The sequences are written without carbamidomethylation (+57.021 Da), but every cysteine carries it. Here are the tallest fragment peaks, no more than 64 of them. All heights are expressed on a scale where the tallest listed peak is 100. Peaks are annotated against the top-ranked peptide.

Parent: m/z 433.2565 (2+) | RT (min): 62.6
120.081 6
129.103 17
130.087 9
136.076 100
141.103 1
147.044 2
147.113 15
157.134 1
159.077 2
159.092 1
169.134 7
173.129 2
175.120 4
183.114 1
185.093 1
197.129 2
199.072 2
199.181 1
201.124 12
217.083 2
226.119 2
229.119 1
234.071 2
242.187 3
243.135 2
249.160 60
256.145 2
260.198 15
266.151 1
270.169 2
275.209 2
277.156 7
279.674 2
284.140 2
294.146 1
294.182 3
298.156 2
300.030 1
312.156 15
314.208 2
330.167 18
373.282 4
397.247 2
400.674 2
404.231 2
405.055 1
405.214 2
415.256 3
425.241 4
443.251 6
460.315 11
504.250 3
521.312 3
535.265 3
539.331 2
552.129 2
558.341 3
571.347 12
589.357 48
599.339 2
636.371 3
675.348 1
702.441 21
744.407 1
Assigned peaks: y1 +K at 147.113, y2 +L at 260.198, y3 +L at 373.282, y4 +S at 460.315, y5 +E at 589.357, y6 +I at 702.441, b2 +YI at 277.156, y1-H2O at 129.103, y1-NH3 at 130.087, y2-H2O at 242.187, y5-H2O at 571.347, a2 at 249.160, internal-SL-CO at 173.129, internal-SL-H2O at 183.114, internal-ES-H2O at 199.072, internal-SL at 201.124, internal-ES at 217.083, internal-IE at 243.135, internal-IES-H2O at 312.156, internal-SLL at 314.208, internal-IES at 330.167, internal-IESL at 443.251, immonium Y at 136.076
Suggested sequence: YIESLLK
Conf.: 0.75

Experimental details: The origin of the sample is Homo sapiens. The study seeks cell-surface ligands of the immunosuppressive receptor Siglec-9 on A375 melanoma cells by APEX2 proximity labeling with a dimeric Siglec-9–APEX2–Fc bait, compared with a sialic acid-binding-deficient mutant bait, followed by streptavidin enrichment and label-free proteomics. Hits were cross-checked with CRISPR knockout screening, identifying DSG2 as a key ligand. Proteolytic enzyme: trypsin. Instrument used: Q Exactive. Fragmentation used: HCD.